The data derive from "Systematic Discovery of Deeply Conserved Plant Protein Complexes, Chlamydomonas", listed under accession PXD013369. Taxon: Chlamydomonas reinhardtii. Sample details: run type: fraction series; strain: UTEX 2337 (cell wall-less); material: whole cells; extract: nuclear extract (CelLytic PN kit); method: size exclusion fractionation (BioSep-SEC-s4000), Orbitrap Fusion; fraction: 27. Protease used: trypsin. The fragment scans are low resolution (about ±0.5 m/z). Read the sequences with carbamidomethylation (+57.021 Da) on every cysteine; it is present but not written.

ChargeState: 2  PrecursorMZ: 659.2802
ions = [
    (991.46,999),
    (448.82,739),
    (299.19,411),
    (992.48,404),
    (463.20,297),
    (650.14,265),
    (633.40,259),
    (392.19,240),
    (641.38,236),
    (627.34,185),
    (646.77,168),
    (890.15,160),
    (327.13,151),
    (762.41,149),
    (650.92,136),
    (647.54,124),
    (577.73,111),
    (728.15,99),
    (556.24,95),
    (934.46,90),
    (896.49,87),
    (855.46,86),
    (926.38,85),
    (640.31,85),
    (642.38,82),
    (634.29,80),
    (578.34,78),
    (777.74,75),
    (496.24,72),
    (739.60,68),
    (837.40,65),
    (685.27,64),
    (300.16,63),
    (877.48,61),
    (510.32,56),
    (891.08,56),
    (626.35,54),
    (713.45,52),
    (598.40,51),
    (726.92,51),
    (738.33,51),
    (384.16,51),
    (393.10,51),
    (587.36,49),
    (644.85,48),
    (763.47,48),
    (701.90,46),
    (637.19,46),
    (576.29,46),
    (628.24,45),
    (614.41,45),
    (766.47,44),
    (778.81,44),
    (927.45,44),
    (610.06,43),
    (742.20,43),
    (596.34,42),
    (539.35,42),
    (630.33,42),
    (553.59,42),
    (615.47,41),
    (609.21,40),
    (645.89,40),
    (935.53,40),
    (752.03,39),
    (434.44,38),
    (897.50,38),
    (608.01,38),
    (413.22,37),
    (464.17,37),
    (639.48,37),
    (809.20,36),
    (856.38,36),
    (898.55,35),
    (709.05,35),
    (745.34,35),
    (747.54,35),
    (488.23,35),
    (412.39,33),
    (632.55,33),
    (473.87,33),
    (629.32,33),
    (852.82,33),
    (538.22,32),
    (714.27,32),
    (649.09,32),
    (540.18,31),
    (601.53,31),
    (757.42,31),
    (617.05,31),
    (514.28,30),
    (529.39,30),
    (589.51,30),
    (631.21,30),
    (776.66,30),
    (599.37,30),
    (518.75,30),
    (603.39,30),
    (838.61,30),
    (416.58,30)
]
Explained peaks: y10 at 991.46; a2 at 299.19; y10+i at 992.48; y4 at 463.20; precursor-18^2 at 650.14; y6 at 633.40; y3 at 392.19; b2 at 327.13; y7 at 762.41; y11^2 at 577.73; b5 at 556.24; y9 at 934.46; b8 at 855.46; b9 at 926.38; y6+i at 634.29; b8-18 at 837.40; b6 at 685.27; y8 at 877.48; b3 at 384.16; y3+i at 393.10; y7+i at 763.47; y5 at 576.29; b9+i at 927.45; y9+i at 935.53; a4 at 413.22; y4+i at 464.17; b8+i at 856.38; y7-17 at 745.34; b5-18 at 538.22
Ranked matches:
#1 YYGGDEGLAGCR	0.99
PTMs: only the fixed ones; Precursor error: +0.2 ppm; Share of listed intensity explained: 49%; Source protein: Uncharacterized protein (CHLRE_10g458950v5, A0A2K3DBQ9); Residues: 655-666; Species: Chlamydomonas reinhardtii